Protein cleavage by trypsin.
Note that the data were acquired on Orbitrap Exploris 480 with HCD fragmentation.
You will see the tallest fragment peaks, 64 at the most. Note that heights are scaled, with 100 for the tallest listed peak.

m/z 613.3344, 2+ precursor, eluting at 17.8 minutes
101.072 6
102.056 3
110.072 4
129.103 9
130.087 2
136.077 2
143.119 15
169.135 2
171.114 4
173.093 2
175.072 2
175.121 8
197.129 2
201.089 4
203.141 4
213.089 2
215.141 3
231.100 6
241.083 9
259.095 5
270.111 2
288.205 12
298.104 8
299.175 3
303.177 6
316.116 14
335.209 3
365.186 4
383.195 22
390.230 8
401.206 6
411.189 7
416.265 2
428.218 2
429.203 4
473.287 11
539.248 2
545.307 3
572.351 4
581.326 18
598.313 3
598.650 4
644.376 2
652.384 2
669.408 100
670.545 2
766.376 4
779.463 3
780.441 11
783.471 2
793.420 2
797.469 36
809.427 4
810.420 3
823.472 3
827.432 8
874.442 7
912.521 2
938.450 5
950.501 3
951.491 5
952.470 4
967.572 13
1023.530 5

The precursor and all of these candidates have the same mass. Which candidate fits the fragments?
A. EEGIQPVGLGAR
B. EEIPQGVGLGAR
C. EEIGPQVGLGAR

A. Matched b and y fragment ions: 12 for A, 7 for B and 9 for C.

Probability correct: 0.99
Matched peaks:
101.072  imm Q
102.056  a1
143.119  int. GI-CO
169.135  int. PV-CO
171.114  int. GI
175.121  y1
197.129  int. PV
231.100  a2
241.083  b2-H2O
259.095  b2
298.104  b3-H2O
299.175  int. GIQ
303.177  y3
316.116  b3
335.209  y7(2+)
401.206  a4
411.189  b4-H2O
416.265  y4
428.218  int. EGIQ
429.203  b4
473.287  y5
539.248  b5-H2O
572.351  y6
652.384  y7-NH3
669.408  y7
780.441  y8-NH3
797.469  y8
810.420  b8
967.572  y10